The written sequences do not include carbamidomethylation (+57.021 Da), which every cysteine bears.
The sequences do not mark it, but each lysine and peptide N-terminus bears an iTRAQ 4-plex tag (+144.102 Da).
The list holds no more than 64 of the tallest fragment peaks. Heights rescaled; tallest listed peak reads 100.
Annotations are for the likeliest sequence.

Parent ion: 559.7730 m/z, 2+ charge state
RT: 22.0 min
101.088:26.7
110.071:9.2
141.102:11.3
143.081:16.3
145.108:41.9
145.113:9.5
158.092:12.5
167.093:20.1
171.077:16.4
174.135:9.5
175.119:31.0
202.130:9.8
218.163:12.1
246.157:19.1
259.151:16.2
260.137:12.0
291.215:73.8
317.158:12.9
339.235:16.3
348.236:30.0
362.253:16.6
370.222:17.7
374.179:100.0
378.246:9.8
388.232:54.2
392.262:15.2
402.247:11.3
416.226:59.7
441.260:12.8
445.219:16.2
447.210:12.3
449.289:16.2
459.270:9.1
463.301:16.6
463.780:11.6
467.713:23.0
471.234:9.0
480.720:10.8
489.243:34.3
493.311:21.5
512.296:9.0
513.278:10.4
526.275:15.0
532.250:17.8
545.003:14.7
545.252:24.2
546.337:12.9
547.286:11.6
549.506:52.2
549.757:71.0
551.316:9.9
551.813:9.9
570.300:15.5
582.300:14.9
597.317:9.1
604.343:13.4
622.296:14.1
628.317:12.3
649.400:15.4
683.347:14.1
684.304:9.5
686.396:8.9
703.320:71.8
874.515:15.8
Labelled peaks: 175.119 y1 | 703.320 y7 | 260.137 b1 | 317.158 b2 | 416.226 b3 | 513.278 b4 | 570.300 b5 | 158.092 y1-NH3 | 388.232 a3 | 145.108 cleaved tag
Peptide: DGVPGGP(ox)GM(ox)R, probability 45% or DGVP(ox)GGP(ox)GMR, probability 10% or other, probability 45%
Same sequence; the site is what is uncertain.
Observed mass: 1117.531 Da

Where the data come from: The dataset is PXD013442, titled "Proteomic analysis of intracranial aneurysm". Material from Homo sapiens was analysed. The sample: material: brain vessel tissue; groups in itraq mix: control and three intracranial aneurysm subgroups (pooled). The sample was digested using trypsin. For these measurements the instrument was LTQ Orbitrap and fragmentation was done by HCD.